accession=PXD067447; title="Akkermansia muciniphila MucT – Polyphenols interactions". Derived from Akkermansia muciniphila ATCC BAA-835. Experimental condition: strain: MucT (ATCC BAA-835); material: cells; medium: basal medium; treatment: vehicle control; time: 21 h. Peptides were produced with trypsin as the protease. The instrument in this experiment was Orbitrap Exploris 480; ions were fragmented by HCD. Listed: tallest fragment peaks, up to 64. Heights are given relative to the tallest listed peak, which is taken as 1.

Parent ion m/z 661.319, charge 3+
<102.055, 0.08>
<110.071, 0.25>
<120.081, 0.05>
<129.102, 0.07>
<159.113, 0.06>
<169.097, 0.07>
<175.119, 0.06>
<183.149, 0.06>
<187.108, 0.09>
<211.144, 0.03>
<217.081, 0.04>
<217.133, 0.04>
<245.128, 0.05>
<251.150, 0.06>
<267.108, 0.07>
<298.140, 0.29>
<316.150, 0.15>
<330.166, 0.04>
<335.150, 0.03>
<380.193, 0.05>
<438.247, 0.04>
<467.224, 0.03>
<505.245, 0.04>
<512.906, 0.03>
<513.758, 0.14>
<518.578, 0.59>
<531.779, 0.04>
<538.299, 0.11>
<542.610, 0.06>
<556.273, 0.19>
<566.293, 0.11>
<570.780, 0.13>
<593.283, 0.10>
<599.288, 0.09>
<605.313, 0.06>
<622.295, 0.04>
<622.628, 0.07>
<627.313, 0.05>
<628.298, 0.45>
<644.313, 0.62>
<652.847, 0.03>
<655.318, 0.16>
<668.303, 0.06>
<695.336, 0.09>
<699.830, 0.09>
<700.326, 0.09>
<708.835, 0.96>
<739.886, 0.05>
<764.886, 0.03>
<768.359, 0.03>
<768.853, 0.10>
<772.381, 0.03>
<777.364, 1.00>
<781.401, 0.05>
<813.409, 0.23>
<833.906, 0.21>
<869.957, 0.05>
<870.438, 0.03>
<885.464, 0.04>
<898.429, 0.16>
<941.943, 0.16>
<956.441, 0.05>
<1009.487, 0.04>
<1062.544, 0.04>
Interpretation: VSELHEFNPMLGHRGCR
Estimated probability: 0.99
PTMs: none
Formula: C84H132N28O24S2
Theoretical neutral mass: 1980.9411 Da
Bonds covered: 10 of 16
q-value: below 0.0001
Observed mass: 1980.935 Da
Matched peaks:
175.119: y1
335.150: y3
513.758: y9(2+)
570.780: y10(2+)
644.313: y11(2+)
708.835: y12(2+)
777.364: y13(2+)
833.906: y14(2+)
556.273: y14(3+)
898.429: y15(2+)
599.288: y15(3+)
941.943: y16(2+)
628.298: y16(3+)
187.108: b2
316.150: b3
566.293: b5
695.336: b6
956.441: b8
668.303: y6-NH3
1009.487: y9-NH3
505.245: y9-NH3(2+)
699.830: y12-H2O(2+)
700.326: y12-NH3(2+)
768.359: y13-H2O(2+)
768.853: y13-NH3(2+)
169.097: b2-H2O
298.140: b3-H2O
159.113: a2
538.299: a5
655.318: precursor-H2O(3+)
217.081: int(SE)
251.150: int(LH)
267.108: int(HE)
330.166: int(SEL)
380.193: int(ELH)
467.224: int(SELH)
102.055: imm(E)
110.071: imm(H)
120.081: imm(F)
Probable co-eluting peptide: IFGSHMVLPHGK (2+), giving y4 438.247, b7 772.381, b8 885.464, y10 1062.544